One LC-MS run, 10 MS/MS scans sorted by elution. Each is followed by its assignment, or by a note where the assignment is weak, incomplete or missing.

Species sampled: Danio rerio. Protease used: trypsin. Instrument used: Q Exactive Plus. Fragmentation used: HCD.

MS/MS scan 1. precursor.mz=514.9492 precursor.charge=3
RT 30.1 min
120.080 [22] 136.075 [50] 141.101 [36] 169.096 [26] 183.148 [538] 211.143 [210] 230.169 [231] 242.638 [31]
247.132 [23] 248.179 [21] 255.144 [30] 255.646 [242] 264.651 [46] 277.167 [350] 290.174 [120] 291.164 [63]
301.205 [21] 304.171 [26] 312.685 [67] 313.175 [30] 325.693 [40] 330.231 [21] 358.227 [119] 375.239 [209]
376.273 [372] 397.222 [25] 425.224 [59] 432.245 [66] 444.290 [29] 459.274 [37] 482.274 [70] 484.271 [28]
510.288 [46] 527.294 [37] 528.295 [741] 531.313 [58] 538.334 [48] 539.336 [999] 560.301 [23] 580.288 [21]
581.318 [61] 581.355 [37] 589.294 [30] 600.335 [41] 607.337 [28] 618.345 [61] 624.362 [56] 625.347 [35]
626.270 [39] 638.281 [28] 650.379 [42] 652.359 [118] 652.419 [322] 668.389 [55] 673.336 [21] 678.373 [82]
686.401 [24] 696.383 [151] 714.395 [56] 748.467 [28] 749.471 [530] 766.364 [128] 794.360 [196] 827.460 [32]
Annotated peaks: 376.273 is y1 +K(+229.16), 539.336 is y2 +Y, 652.419 is y3 +L, 749.471 is y4 +P, 375.239 is y4++, 358.227 is b1 +(+229.16)-Q, 459.274 is b2 +T, 626.270 is b3 +S(+79.97), 794.360 is b5 +PA, 528.295 is b3-H3PO4, 625.347 is b4-H3PO4, 696.383 is b5-H3PO4, 330.231 is a1, 766.364 is a5, 141.101 is int(PA-CO), 169.096 is int(PA), 183.148 is int(PL-CO), 211.143 is int(PL), 136.075 is imm. Y, 230.169 is intact tag
Putative peptide: (+229.16)-QTS(+79.97)PAPLYK(+229.16) (high)
Bonds covered: 7 of 8; Stretches of unproven order: P4-A5

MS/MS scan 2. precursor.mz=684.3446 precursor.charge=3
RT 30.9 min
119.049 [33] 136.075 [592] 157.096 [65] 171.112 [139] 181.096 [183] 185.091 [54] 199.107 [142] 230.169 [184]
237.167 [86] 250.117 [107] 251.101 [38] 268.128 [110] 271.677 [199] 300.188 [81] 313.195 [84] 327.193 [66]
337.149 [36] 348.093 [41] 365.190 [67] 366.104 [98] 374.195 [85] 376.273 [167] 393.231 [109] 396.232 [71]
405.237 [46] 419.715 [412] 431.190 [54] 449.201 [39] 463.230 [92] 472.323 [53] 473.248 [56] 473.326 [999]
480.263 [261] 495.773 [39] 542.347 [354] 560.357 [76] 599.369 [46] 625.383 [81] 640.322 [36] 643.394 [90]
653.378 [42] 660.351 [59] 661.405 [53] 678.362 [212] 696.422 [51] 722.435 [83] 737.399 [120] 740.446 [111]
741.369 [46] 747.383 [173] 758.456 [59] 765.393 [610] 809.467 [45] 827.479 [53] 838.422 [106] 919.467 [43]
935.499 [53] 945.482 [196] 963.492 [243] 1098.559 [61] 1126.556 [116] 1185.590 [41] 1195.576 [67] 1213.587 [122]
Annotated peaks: 376.273 is y1 +K(+229.16), 473.326 is y2 +P, 237.167 is y2++, 640.322 is y3 +S(+79.97), 741.369 is y4 +T, 838.422 is y5 +P, 419.715 is y5++, 463.230 is y6++ +S, 393.231 is b1 +(+229.16)-Y, 480.263 is b2 +S, 678.362 is b4 +PT, 765.393 is b5 +S, 963.492 is b7 +PT, 1126.556 is b8 +Y, 1213.587 is b9 +S, 542.347 is y3-H3PO4, 271.677 is y3-H3PO4++, 643.394 is y4-H3PO4, 740.446 is y5-H3PO4, 827.479 is y6-H3PO4, 495.773 is y7-H3PO4++, 660.351 is b4-H2O, 747.383 is b5-H2O, 945.482 is b7-H2O, 1195.576 is b9-H2O, 737.399 is a5, 935.499 is a7, 1098.559 is a8, 1185.590 is a9, 157.096 is int(SP-CO), 171.112 is int(PT-CO), 181.096 is int(PT-H2O), 185.091 is int(SP), 199.107 is int(PT), 251.101 is int(YS), 348.093 is int(PTS(+79.97)-H2O), 366.104 is int(PTS(+79.97)), 449.201 is int(SPTY), 136.075 is imm. Y, 230.169 is intact tag
Putative peptide: (+229.16)-YSPTSPTYSPTS(+79.97)PK(+229.16) (very high)
Bonds covered: 11 of 13; Stretches of unproven order: P3-T4, P6-T7

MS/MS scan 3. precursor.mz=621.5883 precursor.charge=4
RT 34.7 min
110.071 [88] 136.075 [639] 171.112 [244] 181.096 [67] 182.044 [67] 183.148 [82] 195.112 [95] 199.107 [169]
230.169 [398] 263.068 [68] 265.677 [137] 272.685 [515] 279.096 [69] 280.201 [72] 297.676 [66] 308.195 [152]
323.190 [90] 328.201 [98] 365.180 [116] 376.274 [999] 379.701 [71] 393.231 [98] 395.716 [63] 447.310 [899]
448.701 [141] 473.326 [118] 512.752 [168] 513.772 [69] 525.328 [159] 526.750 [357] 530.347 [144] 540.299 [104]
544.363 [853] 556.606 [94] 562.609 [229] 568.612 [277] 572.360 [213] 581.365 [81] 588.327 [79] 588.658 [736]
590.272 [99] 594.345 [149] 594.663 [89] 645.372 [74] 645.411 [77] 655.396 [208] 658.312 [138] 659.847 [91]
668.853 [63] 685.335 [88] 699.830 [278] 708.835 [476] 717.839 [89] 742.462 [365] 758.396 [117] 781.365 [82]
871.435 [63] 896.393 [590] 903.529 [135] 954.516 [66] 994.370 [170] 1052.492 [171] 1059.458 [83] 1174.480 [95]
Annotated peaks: 376.274 is y1 +K(+229.16), 447.310 is y2 +A, 544.363 is y3 +P, 272.685 is y3++, 645.411 is y4 +T, 742.462 is y5 +P, 525.328 is y8++ +PPL, 1052.492 is b7, 526.750 is b7++, 717.839 is b11++, 871.435 is b14++ +PPL, 758.396 is b5-H3PO4, 379.701 is b5-H3PO4++, 954.516 is b7-H3PO4, 658.312 is b10-H2O++, 668.853 is b11-H3PO4++, 708.835 is b11-H2O++, 171.112 is int(TP-CO), 181.096 is int(TP-H2O), 195.112 is int(PP), 199.107 is int(TP), 308.195 is int(PPL), 230.169 is intact tag
Putative peptide: (+229.16)-TDRSS(+79.97)PVPPSTPPLPTPAK(+229.16) (moderate); or (+229.16)-TDRS(+79.97)SPVPPSTPPLPTPAK(+229.16) (very low)

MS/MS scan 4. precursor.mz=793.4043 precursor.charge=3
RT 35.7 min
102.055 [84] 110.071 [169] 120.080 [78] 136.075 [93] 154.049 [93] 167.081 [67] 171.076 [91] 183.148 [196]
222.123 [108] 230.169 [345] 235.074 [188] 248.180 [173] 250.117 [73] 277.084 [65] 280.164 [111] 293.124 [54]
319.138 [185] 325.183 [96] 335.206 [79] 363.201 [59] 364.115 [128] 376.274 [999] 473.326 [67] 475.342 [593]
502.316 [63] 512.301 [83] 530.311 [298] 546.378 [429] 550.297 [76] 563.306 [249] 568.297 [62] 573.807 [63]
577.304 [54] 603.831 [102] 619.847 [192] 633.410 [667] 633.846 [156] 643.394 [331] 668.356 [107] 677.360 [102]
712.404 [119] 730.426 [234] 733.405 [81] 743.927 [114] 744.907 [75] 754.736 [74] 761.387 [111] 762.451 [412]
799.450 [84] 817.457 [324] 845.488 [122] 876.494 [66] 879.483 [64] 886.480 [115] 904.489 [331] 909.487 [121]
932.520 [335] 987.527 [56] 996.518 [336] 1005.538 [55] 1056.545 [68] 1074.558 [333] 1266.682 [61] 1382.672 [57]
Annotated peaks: 376.274 is y1 +K(+229.16), 475.342 is y2 +V, 546.378 is y3 +A, 633.410 is y4 +S, 762.451 is y5 +E, 909.487 is y6 +M(+15.99), 996.518 is y7 +S, 603.831 is y9++ +PI, 530.311 is b4, 643.394 is b5 +L, 730.426 is b6 +S, 817.457 is b7 +S, 904.489 is b8 +S, 1005.538 is b9 +T, 1382.672 is b12 +S(+79.97)PI, 845.488 is y6-CH4SO, 932.520 is y7-CH4SO, 512.301 is b4-H2O, 799.450 is b7-H2O, 886.480 is b8-H2O, 987.527 is b9-H2O, 1074.558 is b10-H3PO4, 502.316 is a4, 876.494 is a8, 235.074 is int(SM(+15.99)), 277.084 is int(M(+15.99)E), 364.115 is int(SM(+15.99)E), 102.055 is imm. E, 230.169 is intact tag
Putative peptide: (+229.16)-GSGVLSSSTS(+79.97)PISM(+15.99)ESAVK(+229.16) (very high)
Bonds covered: 14 of 18; Stretches of unproven order: G1-V4, P11-I12

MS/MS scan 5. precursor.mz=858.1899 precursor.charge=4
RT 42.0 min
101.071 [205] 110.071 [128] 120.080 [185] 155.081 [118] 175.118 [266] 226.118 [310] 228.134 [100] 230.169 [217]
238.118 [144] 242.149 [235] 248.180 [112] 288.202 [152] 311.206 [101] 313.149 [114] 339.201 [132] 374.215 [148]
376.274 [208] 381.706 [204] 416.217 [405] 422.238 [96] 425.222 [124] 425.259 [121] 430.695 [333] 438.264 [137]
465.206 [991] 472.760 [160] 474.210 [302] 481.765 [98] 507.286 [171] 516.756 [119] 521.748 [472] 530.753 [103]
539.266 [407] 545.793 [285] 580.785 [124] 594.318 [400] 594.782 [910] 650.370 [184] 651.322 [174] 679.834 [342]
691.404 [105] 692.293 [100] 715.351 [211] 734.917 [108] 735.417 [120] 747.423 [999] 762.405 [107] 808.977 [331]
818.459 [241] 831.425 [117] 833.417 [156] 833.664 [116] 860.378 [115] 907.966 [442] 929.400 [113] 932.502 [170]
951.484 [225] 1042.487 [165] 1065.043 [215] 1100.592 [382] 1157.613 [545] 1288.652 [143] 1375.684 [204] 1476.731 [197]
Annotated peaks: 175.118 is y1 +R, 288.202 is y2 +L, 425.259 is y3 +H, 650.370 is y5 +PQ, 747.423 is y6 +P, 374.215 is y6++, 818.459 is y7 +A, 932.502 is y8 +N, 1100.592 is y10 +PA, 1157.613 is y11 +G, 1288.652 is y12 +M, 1375.684 is y13 +S, 1476.731 is y14 +T, 907.966 is y18++, 951.484 is y19++ +S, 1065.043 is y22++ +GAV, 438.264 is b2 +(+229.16)-AH, 692.293 is b4 +S(+79.97)S, 860.378 is b6 +PA, 430.695 is b6++, 474.210 is b7++ +S, 530.753 is b8++ +L, 594.782 is b9++ +Q, 651.322 is b10++ +L, 679.834 is b11++ +G, 715.351 is b12++ +A, 507.286 is b3-H3PO4, 594.318 is b4-H3PO4, 762.405 is b6-H3PO4, 381.706 is b6-H3PO4++, 929.400 is b7-H2O, 425.222 is b7-H3PO4++, 465.206 is b7-H2O++, 1042.487 is b8-H2O, 481.765 is b8-H3PO4++, 521.748 is b8-H2O++, 545.793 is b9-H3PO4++, 155.081 is int(PG), 226.118 is int(PQ), 228.134 is int(GAV), 242.149 is int(LQ), 313.149 is int(SPGA), 339.201 is int(PGAL), 101.071 is imm. Q, 110.071 is imm. H, 230.169 is intact tag
Putative peptide: (+229.16)-AHS(+79.97)SPASLQLGAVSPGALTSMGPANAPPQHLR (low); or (+229.16)-AHSS(+79.97)PASLQLGAVSPGALTSMGPANAPPQHLR (low)

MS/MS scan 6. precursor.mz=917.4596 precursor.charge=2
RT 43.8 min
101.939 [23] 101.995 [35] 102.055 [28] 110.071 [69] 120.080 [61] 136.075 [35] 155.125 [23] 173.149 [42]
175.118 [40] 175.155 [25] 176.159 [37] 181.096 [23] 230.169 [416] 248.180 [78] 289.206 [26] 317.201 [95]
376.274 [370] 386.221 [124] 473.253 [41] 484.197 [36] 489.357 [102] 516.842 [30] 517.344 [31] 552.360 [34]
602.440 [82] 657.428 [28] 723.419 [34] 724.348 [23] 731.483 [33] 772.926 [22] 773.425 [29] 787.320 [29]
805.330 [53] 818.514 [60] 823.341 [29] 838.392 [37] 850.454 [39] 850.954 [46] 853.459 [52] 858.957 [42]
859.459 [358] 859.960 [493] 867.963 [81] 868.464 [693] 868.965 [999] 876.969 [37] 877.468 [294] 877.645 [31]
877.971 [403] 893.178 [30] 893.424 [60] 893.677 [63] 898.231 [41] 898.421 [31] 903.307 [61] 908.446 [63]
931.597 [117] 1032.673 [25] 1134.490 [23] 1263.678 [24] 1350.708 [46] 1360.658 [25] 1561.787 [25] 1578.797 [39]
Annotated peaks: 376.274 is y1 +K(+229.16), 489.357 is y2 +I, 602.440 is y3 +L, 731.483 is y4 +E, 818.514 is y5 +S, 931.597 is y6 +L, 1263.678 is y9 +GC(+57.02)D, 1350.708 is y10 +S, 317.201 is b1 +(+229.16)-S, 484.197 is b2 +S(+79.97), 903.307 is b6, 386.221 is b2-H3PO4, 473.253 is b3-H3PO4, 805.330 is b6-H3PO4, 1134.490 is b9-H3PO4, 1360.658 is b11-H3PO4, 289.206 is a1, 868.464 is p-H3PO4++, 908.446 is p-H2O++, 102.055 is imm. E, 230.169 is intact tag, 868.965 is p-H3PO4++ isotope
Putative peptide: (+229.16)-SS(+79.97)SGC(+57.02)DLSELIK(+229.16) (high)
Bonds covered: 9 of 11; Stretches of unproven order: G4-D6

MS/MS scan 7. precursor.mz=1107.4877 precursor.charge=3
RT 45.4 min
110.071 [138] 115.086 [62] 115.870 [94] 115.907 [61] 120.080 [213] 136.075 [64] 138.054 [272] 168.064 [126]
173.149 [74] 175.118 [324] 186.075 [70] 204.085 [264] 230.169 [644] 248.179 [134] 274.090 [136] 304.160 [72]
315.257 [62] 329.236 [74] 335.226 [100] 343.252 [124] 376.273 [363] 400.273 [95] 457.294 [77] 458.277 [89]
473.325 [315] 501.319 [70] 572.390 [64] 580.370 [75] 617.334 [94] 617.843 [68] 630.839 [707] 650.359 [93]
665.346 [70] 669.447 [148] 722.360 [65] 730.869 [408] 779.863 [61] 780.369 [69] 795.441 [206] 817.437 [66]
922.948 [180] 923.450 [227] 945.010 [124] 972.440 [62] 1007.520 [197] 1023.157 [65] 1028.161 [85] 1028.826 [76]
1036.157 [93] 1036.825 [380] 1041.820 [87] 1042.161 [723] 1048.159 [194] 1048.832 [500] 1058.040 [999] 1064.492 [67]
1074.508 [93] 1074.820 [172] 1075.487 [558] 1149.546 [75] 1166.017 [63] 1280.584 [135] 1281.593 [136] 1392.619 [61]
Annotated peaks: 175.118 is y1 +R, 304.160 is y2 +E, 795.441 is y6, 1007.520 is y8 +PD, 630.839 is y10++ +PR, 779.863 is y12++ +MS(+79.97), 343.252 is b1 +(+229.16)-L, 457.294 is b2 +N, 817.437 is b5 +C(+57.02)LS, 1064.492 is b7 +SC(+57.02), 665.346 is y11-H3PO4++, 730.869 is y12-H3PO4++, 922.948 is y16-H3PO4++, 1280.584 is b9-H3PO4, 315.257 is a1, 1074.820 is p-H3PO4+++, 110.071 is imm. H, 120.080 is imm. F, 230.169 is intact tag, 780.369 is y12++ isotope, 923.450 is y16-H3PO4++ isotope, 1281.593 is b9-H3PO4 isotope
Putative peptide: (+229.16)-LNC(+57.02)LSSC(+57.02)FS(+79.97)PTADMS(+79.97)PRPDLLQHER (high); or (+229.16)-LNC(+57.02)LSS(+79.97)C(+57.02)FSPTADMS(+79.97)PRPDLLQHER (very low)
Bonds covered: 10 of 24; Stretches of unproven order: C3-S5, S6-C7, F8-D13, M14-S15, P16-R17, P18-D19, L20-H23

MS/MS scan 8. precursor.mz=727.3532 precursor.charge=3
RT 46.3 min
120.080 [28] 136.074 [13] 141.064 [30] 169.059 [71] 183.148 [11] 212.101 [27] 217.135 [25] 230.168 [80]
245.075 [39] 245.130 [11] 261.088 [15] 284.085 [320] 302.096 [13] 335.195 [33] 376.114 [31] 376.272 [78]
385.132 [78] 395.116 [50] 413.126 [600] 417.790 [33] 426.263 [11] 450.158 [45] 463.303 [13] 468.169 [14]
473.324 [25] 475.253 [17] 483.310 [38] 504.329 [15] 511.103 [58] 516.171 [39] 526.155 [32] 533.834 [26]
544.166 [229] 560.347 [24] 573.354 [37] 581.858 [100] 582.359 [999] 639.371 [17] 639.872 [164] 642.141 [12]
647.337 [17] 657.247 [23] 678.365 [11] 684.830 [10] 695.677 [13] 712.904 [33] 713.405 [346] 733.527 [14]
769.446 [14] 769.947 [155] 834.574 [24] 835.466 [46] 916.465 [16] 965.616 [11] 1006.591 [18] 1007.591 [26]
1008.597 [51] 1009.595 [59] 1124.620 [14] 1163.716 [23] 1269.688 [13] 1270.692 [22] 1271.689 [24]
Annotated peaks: 376.272 is y1 +K(+229.16), 733.527 is y2 +K(+229.16), 834.574 is y3 +T, 417.790 is y3++, 965.616 is y4 +M, 483.310 is y4++, 533.834 is y5++ +T, 1163.716 is y6 +P, 582.359 is y6++, 639.872 is y7++ +D, 713.405 is y8++ +F, 769.947 is y9++ +I, 835.466 is y10++ +M, 511.103 is b4, 642.141 is b5 +M, 573.354 is y6-H2O++, 169.059 is b2-H3PO4, 284.085 is b3-H3PO4, 413.126 is b4-H3PO4, 544.166 is b5-H3PO4, 657.247 is b6-H3PO4, 217.135 is int(MI-CO), 245.075 is int(DE), 245.130 is int(MI), 261.088 is int(EM), 302.096 is int(GDE), 376.114 is int(DEM), 120.080 is imm. F, 230.168 is intact tag
Putative peptide: (+42.01)-S(+79.97)GDEMIFDPTMTK(+229.16)K(+229.16) (very high)
Bonds covered: 10 of 13; Stretches of unproven order: S1-E4

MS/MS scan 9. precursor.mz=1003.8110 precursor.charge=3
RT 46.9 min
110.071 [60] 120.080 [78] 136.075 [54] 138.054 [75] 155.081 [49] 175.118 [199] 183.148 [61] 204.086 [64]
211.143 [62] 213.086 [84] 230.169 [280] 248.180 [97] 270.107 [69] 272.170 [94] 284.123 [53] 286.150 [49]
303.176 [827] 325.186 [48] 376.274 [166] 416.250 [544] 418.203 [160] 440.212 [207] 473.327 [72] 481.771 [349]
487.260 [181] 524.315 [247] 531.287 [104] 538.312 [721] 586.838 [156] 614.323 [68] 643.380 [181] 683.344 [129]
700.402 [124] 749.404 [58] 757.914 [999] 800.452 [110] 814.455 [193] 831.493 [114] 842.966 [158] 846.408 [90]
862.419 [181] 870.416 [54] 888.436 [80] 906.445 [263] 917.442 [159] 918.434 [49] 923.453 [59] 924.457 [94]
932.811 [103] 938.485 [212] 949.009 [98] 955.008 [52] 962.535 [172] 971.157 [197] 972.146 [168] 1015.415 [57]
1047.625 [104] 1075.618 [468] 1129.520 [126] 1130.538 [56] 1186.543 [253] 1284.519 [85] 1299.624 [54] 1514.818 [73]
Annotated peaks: 175.118 is y1 +R, 303.176 is y2 +Q, 418.203 is y3 +D, 531.287 is y4 +I, 831.493 is b3 +(+229.16)-EK(+229.16)D, 416.250 is b3++, 962.535 is b4 +M, 481.771 is b4++, 1075.618 is b5 +I, 538.312 is b5++, 586.838 is b6++ +P, 643.380 is b7++ +L, 700.402 is b8++ +N, 1514.818 is b9 +D, 757.914 is b9++, 814.455 is b10++ +I, 842.966 is b11++ +G, 949.009 is b13++ +PD, 286.150 is y2-NH3, 614.323 is y5-H3PO4, 1015.415 is y8-H3PO4, 1284.519 is y11-H3PO4, 749.404 is b9-NH3++, 1047.625 is a5, 155.081 is int(GP), 183.148 is int(IP-CO), 211.143 is int(IP), 213.086 is int(PD), 270.107 is int(GPD), 284.123 is int(PDA), 325.186 is int(PLN), 440.212 is int(PLND), 136.075 is imm. Y, 230.169 is intact tag
Putative peptide: (+229.16)-EK(+229.16)DMIPLNDIGPDAYS(+79.97)T(+79.97)IDQR (moderate); or (+229.16)-EK(+229.16)DMIPLNDIGPDAY(+79.97)ST(+79.97)IDQR (very low); or (+229.16)-EK(+229.16)DMIPLNDIGPDAY(+79.97)S(+79.97)TIDQR (very low)

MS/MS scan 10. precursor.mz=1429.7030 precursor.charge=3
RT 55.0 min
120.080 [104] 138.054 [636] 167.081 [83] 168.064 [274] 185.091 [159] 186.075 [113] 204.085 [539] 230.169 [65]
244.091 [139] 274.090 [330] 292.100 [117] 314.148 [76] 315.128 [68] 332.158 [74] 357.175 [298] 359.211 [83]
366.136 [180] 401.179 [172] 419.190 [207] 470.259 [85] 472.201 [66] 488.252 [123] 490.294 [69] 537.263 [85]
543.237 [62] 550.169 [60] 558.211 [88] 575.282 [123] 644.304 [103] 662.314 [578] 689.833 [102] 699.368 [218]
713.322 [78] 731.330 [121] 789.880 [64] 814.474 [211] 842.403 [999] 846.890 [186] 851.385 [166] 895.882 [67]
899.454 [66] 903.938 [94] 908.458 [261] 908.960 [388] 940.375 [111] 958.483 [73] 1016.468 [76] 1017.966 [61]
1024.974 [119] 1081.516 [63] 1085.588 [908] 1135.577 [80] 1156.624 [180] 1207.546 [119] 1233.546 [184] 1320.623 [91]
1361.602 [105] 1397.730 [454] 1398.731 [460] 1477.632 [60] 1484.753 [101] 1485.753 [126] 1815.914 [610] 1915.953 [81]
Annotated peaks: 490.294 is y4, 814.474 is y7 +PVQ, 1085.588 is y10 +PSS, 1156.624 is y11 +A, 1397.730 is y14 +PGS, 699.368 is y14++, 1484.753 is y15 +S, 1815.914 is y18 +PSF, 908.458 is y18++, 359.211 is b1 +(+229.16)-E, 488.252 is b2 +E, 575.282 is b3 +S, 662.314 is b4 +S, 940.375 is b6 +PT(+79.97), 1233.546 is b9 +PPV, 1361.602 is b10 +Q, 899.454 is y18-H2O++, 1915.953 is y37-H3PO4++, 644.304 is b4-H2O, 842.403 is b6-H3PO4, 1135.577 is b9-H3PO4, 167.081 is int(SP-H2O), 185.091 is int(SP), 244.091 is int(QD), 314.148 is int(PSF-H2O), 315.128 is int(QDA), 332.158 is int(PSF), 357.175 is int(QDI), 419.190 is int(PSFS), 470.259 is int(IQDL), 472.201 is int(DIQD), 537.263 is int(PPVQD), 120.080 is imm. F, 230.169 is intact tag, 908.960 is y18++ isotope, 1398.731 is y14 isotope, 1485.753 is y15 isotope
Putative peptide: (+229.16)-EESSPT(+79.97)PPVQDAQDIQDLLVPSFSPGSAPSSPVQTLTR (high)
Bonds covered: 14 of 37; Stretches of unproven order: P5-T6, P7-V9, D11-V20, P21-F23, P25-S27, P29-S31, P32-Q34, T35-R38